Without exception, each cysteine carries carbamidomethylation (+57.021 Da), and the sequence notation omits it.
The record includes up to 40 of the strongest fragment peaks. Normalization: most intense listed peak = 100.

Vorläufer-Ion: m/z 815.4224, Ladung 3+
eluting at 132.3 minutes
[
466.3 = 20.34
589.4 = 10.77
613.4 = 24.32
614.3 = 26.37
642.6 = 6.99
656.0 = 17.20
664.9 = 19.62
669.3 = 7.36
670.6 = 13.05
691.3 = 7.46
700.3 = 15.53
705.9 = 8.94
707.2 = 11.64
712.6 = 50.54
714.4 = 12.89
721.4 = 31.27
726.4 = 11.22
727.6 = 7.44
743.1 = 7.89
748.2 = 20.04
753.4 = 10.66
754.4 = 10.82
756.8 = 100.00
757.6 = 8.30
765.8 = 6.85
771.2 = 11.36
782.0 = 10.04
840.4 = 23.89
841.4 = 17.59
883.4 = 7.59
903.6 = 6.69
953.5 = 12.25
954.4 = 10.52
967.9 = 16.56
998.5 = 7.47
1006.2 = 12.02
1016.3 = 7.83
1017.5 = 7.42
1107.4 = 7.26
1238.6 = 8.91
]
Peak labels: 883.4 -> b_7; 998.5 -> b_8 +D; 656.0 -> b_11 2+ +PTN; 712.6 -> b_12 2+ +L
Proposed peptide: DRQIALWDPTNLSEPIGGFTTL (low)

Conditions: Source organism: Schizosaccharomyces pombe OY26. The sample: strain: oy26; material: whole cell lysate; extract: in-gel digest with AspN. For digestion, Asp-N was used. How were the spectra acquired? On LTQ Orbitrap Elite, using CID. Expect fragment mass errors of up to 0.5 m/z.